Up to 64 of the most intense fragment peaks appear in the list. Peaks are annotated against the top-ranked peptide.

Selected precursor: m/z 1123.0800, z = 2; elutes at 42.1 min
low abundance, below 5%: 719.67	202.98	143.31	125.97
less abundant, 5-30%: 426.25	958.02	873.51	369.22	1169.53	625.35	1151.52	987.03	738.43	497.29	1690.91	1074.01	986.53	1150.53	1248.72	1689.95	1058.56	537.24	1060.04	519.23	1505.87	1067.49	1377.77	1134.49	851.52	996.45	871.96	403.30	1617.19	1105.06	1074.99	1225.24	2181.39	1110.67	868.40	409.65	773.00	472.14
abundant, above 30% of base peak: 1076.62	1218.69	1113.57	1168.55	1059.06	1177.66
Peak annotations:
  369.22 y3 +PPR
  426.25 y4 +G
  497.29 y5 +A
  625.35 y6 +Q
  738.43 y7 +L
  851.52 y8 +L
  1076.62 y11 +PGA
  1177.66 y12 +T
  1248.72 y13 +A
  1689.95 y17
  958.02 y20^2+ +PGA
  986.53 y21^2+ +G
  1058.56 y23^2+ +GS
  868.40 b11
  996.45 b12 +Q
  1067.49 b13 +A
  1168.55 b14 +T
  871.96 y18-H2O^2+
  537.24 b8-H2O
  1150.53 b14-H2O
  1151.52 b14-NH3
  1113.57 prec-H2O^2+
  987.03 y21^2+ isotope
  1059.06 y23^2+ isotope
Proposed sequence: GAGSGPGAGQQQATPGALLQAGPPR via the M+1 peak, 90%
PTMs: none
Formula: C94H154N32O32
Monoisotopic mass: 2243.1407 Da
Source protein: U5 small nuclear ribonucleoprotein 40 kDa protein (SNRNP40, Q96DI7)
Residues: 27-51
Species: Homo sapiens
Neutral mass: 2244.145 Da (M+1 peak)

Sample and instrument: The sample analysed here came from Homo sapiens. Ion dissociation was performed by HCD.